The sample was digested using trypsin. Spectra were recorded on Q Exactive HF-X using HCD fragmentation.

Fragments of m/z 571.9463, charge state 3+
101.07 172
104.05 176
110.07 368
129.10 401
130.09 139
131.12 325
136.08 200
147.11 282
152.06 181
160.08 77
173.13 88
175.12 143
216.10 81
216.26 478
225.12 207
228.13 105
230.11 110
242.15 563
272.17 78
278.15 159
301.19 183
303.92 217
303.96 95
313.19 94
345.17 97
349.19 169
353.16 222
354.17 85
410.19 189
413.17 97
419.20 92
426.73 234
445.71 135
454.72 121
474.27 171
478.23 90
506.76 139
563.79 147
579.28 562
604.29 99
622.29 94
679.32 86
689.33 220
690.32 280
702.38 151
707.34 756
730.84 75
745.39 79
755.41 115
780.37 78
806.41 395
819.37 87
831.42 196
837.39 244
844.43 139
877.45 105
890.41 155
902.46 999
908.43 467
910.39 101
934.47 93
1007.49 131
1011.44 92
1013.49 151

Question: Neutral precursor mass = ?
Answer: 1712.817 Da [(m/z − 1.00728) × 3].

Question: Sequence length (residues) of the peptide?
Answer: A total of 17 residues.

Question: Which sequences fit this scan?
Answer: SQHPATGTGAVQTEAMK (near certain, 99%)

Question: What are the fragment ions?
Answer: 707.34 (y6), 579.28 (y5), 908.43 (b10), 129.10 (y1-H2O), 806.41 (y7), 110.07 (immonium H), 147.11 (y1), 690.32 (y6-NH3), 837.39 (b9), 353.16 (b3), 689.33 (y6-H2O), 410.19 (b9-H2O²⁺), 104.05 (immonium M), 101.07 (immonium Q), 349.19 (y3), 278.15 (y2), 890.41 (b10-H2O), 130.09 (y1-NH3), 445.71 (b10-H2O²⁺), 1007.49 (b11), 454.72 (b10²⁺), 230.11 (internal-QT), 228.13 (internal-VQ), 877.45 (y8), 604.29 (b6-H2O), 345.17 (y6-H2O²⁺), 622.29 (b6), 934.47 (y9), 419.20 (b9²⁺), 478.23 (y4), 819.37 (b9-H2O), 679.32 (b7), 354.17 (y6²⁺), 216.10 (b2), 780.37 (b8)

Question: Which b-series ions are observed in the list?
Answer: b2, b3, b6, b7, b8, b9, b10 and b11.

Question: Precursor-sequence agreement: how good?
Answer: Against the calculated m/z of 571.9457, the error is +1.1 ppm.

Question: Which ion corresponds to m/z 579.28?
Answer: For m/z 579.28, the assignment is y5: the last 5 residues (TEAMK), charge 1+.

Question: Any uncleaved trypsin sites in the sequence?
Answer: No site was missed.